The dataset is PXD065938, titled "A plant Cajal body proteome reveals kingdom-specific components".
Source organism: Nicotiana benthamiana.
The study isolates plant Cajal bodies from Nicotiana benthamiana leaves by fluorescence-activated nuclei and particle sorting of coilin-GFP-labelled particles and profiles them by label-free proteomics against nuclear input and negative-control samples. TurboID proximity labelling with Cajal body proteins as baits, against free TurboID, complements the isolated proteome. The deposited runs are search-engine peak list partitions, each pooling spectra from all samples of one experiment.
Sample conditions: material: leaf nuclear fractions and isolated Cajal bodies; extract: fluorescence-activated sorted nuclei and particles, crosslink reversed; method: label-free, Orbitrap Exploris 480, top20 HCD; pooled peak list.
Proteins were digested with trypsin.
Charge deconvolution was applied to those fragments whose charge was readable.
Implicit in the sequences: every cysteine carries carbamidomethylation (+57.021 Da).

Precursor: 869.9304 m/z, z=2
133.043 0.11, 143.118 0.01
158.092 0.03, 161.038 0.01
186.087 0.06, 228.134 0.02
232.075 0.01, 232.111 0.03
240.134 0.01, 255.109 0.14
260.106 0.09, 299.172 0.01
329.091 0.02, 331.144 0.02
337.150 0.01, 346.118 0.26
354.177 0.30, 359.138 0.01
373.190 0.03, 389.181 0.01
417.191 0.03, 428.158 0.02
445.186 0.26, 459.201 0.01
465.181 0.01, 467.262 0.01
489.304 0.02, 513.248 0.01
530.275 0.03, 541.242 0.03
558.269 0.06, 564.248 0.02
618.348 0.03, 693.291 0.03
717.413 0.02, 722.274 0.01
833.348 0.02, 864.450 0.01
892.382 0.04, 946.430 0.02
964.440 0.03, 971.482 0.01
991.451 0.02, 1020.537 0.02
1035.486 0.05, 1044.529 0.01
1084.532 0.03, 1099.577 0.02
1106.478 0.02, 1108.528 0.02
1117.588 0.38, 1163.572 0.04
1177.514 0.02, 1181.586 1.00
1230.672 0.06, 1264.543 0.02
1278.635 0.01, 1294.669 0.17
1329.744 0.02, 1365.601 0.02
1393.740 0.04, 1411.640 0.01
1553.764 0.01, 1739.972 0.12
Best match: NACVIPGYM(+15.99)VEGTLAK
Conf.: high
Other possibilities: none found
Elemental formula: C75H123N19O24S2
Precursor mass error: +1.9 ppm
Cleavages seen: 9 of 15
Source protein: Cleavage and polyadenylation specificity factor subunit 3-I-like (LOC142171428, A0AC58SY28)
Observed mass: 1737.846 Da
Order taken from the database: N1-A2, G7-Y8, G12-K16
Assigned peaks: 133.043 (imm. C(cam)), 158.092 (a2), 186.087 (b2), 232.075 (int AC), 232.111 (int CV-CO), 260.106 (int CV), 329.091 (b3-NH3), 331.144 (int ACV), 346.118 (b3), 373.190 (int CVI), 417.191 (a4), 428.158 (b4-NH3), 445.186 (b4), 465.181 (int PGYM(+15.99)), 489.304 (y5), 530.275 (a5), 541.242 (b5-NH3), 558.269 (b5), 564.248 (int PGYM(+15.99)V), 618.348 (y6), 693.291 (int PGYM(+15.99)VE), 717.413 (y7), 864.450 (y8), 1020.537 (y10-CH4SO), 1084.532 (y10), 1117.588 (y11-CH4SO), 1163.572 (y11-H2O), 1181.586 (y11), 1230.672 (y12-CH4SO), 1294.669 (y12), 1329.744 (y13-CH4SO), 1393.740 (y13), 1553.764 (y14)